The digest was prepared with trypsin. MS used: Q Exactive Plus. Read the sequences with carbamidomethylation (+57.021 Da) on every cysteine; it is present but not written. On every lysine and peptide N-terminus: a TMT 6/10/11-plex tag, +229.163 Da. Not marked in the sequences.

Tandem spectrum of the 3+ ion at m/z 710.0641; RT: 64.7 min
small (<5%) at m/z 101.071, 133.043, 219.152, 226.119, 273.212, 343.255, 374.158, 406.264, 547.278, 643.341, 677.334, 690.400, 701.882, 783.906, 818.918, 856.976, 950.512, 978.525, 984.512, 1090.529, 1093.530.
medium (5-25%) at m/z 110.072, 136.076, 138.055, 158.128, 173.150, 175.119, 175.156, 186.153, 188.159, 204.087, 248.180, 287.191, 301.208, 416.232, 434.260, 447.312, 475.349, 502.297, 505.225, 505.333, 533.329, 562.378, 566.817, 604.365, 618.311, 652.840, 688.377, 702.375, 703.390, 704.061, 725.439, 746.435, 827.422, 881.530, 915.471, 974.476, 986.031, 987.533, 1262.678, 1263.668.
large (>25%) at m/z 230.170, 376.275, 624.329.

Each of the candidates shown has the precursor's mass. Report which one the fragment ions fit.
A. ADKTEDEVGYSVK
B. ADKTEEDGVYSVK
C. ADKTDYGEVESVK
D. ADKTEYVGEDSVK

B, sequence ADKTEEDGVYSVK. Matched b and y ions stand at 13 for A, 15 for B, 8 for C and 9 for D.

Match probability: 99%
Ions assigned: 136.076 = immonium Y, 230.170 = tag ion, 273.212 = a1, 301.208 = b1, 376.275 = y1, 416.232 = b2, 475.349 = y2, 502.297 = b5²⁺, 562.378 = y3, 566.817 = b6²⁺, 624.329 = b7²⁺, 652.840 = b8²⁺, 702.375 = b9²⁺, 704.061 = parent-H2O³⁺, 725.439 = y4, 783.906 = b10²⁺, 827.422 = b11²⁺, 856.976 = y11²⁺, 881.530 = y6